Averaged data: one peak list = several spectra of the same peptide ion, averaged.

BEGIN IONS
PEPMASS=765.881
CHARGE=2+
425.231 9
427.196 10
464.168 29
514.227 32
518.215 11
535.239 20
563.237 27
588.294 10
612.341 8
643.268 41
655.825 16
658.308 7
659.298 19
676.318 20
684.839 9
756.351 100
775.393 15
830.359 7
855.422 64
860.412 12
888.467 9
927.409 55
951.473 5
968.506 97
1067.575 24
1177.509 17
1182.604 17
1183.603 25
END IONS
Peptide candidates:
  YGQDVLVLESHDR [very strong]
Mods: none
Elemental formula: C66H103N19O23
Intensity explained: 81%
Order not fixed by the main ion series: Y1-G2, H11-R13
Peak annotations: 427.20 = y3, 514.23 = y4, 643.27 = y5, 756.35 = y6, 855.42 = y7, 968.51 = y8, 1067.58 = y9, 1182.60 = y10, 655.83 = y11 2+, 464.17 = b4, 563.24 = b5, 676.32 = b6, 775.39 = b7, 888.47 = b8, 951.47 = y8-NH3, 658.31 = b6-H2O, 659.30 = b6-NH3, 535.24 = a5, 1183.60 = y10 iso1

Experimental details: Species: Zea mays. Fragmentation was carried out by CID.